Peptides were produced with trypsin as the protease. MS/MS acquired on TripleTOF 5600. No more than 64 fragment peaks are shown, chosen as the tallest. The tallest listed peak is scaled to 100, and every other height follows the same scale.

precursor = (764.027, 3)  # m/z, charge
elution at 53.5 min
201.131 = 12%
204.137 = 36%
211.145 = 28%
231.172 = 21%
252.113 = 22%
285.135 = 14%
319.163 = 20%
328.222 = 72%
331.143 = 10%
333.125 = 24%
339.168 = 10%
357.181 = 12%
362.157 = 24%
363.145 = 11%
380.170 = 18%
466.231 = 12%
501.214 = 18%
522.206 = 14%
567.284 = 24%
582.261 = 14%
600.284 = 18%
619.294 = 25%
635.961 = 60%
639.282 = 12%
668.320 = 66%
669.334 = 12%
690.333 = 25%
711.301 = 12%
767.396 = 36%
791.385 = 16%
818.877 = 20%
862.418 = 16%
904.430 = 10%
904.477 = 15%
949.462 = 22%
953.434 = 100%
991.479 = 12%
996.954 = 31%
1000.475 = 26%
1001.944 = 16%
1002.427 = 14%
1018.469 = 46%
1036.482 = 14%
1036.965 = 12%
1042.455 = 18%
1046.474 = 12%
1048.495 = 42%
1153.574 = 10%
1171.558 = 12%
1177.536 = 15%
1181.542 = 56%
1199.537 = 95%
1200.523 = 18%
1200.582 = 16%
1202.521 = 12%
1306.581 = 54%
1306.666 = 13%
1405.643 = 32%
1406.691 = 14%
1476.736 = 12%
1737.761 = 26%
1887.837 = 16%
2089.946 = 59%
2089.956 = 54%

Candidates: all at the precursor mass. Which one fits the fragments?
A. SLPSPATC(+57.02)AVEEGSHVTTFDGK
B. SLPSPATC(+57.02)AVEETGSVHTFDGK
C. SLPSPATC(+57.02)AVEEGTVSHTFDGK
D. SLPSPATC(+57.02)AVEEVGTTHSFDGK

A

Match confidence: 0.99
Peak assignments: 204.137 [y2 +GK], 319.163 [y3 +D], 466.231 [y4 +F], 567.284 [y5 +T], 668.320 [y6 +T], 767.396 [y7 +V], 991.479 [y9 +SH], 1048.495 [y10 +G], 1177.536 [y11 +E], 1306.581 [y12 +E], 1405.643 [y13 +V], 818.877 [y15++ +C(+57.02)A], 1737.761 [y16 +T], 953.434 [y18++ +PA], 996.954 [y19++ +S], 2089.946 [y20 +P], 862.418 [b17++], 1887.837 [y18-H2O], 1036.482 [y20-H2O++], 1036.965 [y20-NH3++], 331.143 [internal C(+57.02)AV], 501.214 [internal PATC(+57.02)A], 600.284 [internal PATC(+57.02)AV]